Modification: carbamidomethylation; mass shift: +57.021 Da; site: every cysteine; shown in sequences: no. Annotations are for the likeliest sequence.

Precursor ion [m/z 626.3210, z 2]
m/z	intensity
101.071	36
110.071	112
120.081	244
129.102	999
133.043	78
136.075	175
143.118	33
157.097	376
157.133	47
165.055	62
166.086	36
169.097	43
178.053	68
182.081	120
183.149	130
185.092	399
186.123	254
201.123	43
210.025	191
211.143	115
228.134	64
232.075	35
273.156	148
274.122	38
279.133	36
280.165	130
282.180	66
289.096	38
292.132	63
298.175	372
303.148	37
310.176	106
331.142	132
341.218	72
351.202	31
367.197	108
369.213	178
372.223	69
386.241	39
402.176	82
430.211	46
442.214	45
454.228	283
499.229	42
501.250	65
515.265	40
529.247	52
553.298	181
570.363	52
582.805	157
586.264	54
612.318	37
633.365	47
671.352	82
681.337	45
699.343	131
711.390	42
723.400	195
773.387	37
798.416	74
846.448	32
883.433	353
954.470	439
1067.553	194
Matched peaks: y1 = 182.081, y2 = 310.176, y3 = 367.197, y4 = 454.228, y5 = 553.298, y7 = 723.400, y8 = 883.433, y9 = 954.470, y10 = 1067.553, y11²⁺ = 582.805, b2 = 185.092, b3 = 298.175, b4 = 369.213, b5 = 529.247, b6 = 586.264, b7 = 699.343, b8 = 798.416, b3-H2O = 280.165, b4-H2O = 351.202, b7-H2O = 681.337, a2 = 157.097, a4 = 341.218, a5 = 501.250, a7 = 671.352, int(PL-CO) = 183.149, int(GK) = 186.123, int(PL) = 211.143, int(AC) = 232.075, int(SGK) = 273.156, int(PLA) = 282.180, int(ACG) = 289.096, int(CGI) = 331.142, int(VSGK) = 372.223, int(LACG) = 402.176, int(CGIV) = 430.211, int(PLAC) = 442.214, int(PLACG) = 499.229, int(PLACGI) = 612.318, imm C(cam) = 133.043, imm Y = 136.075
Possible identities:
- SPLACGIVSGKY 99%
Mods: only the fixed ones | Formula: C55H90N14O17S | Matched intensity: 70% | Bonds covered: 11 of 11 | Taxon: Homo sapiens | Precursor neutral mass: 1250.627 Da

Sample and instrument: Origin (species): Homo sapiens. The sample: material: prefrontal cortex, sarkosyl-insoluble filament extract; clinical group: FTLD-TDP type C; extract: sarkosyl-insoluble, chymotrypsin digest; fraction: 4. The digest was prepared with chymotrypsin. Mass spectrometer: Q Exactive Plus. Fragmentation method: HCD.